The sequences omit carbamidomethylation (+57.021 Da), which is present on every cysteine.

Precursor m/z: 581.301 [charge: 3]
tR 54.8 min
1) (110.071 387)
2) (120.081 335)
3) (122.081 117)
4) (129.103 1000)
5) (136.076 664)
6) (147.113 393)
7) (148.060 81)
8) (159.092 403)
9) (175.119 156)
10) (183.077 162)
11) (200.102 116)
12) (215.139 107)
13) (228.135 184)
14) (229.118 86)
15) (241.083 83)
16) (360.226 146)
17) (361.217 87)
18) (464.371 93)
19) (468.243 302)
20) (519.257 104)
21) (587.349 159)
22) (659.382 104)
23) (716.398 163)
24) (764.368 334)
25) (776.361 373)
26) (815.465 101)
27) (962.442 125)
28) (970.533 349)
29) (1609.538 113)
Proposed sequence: AQNAHLEYVENLNVK (secure, 99%)
Share of listed intensity explained: 53% | Backbone bonds with an ion: 7 of 14 | Taxon: Solanum lycopersicum | Observed mass: 1740.881 Da
What each peak is:
1) (110.071 387) "immonium H"
2) (120.081 335) "?"
3) (122.081 117) "?"
4) (129.103 1000) "y1-H2O"
5) (136.076 664) "immonium Y"
6) (147.113 393) "y1"
7) (148.060 81) "?"
8) (159.092 403) "?"
9) (175.119 156) "?"
10) (183.077 162) "b2-NH3"
11) (200.102 116) "b2"
12) (215.139 107) "?"
13) (228.135 184) "?"
14) (229.118 86) "?"
15) (241.083 83) "?"
16) (360.226 146) "y3"
17) (361.217 87) "?"
18) (464.371 93) "?"
19) (468.243 302) "?"
20) (519.257 104) "?"
21) (587.349 159) "y5"
22) (659.382 104) "?"
23) (716.398 163) "y6"
24) (764.368 334) "b7"
25) (776.361 373) "?"
26) (815.465 101) "y7"
27) (962.442 125) "?"
28) (970.533 349) "?"
29) (1609.538 113) "?"

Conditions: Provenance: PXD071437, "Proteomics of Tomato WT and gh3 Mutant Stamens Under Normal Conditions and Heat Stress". The sample analysed here came from Solanum lycopersicum. Sample conditions: strain: Micro-Tom; material: stamens from 10 mm floral buds. Protease used: trypsin. The instrument in this experiment was Q Exactive.